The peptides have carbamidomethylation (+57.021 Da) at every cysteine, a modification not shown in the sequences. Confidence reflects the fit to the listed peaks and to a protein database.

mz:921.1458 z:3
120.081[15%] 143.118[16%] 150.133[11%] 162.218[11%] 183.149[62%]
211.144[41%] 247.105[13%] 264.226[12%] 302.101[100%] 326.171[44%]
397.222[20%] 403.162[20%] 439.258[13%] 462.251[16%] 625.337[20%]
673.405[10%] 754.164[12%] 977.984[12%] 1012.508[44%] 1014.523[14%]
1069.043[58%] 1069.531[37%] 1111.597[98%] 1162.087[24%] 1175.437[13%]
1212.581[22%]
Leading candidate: IDPLWLDTAARPWDPPLVQDGMVR, very likely
Mods: none
Theoretical neutral mass: 2760.4058 Da
Precursor error: +3.6 ppm
Share of listed intensity explained: 58%
Bonds covered: 6 of 23
What each peak is: y10 (1111.597); int PL-CO (183.149); y19^2 (1069.043); b3 (326.171); y18^2 (1012.508); int PL (211.144); y20^2 (1162.087); b5 (625.337); int PLW (397.222); y4 (462.251); b4 (439.258)

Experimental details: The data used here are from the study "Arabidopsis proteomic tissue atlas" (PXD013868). Sample organism: Arabidopsis thaliana. Sample conditions: strain: Columbia-0; genotype: wild type. enzyme=trypsin. Instrument and fragmentation method: Q Exactive HF, HCD.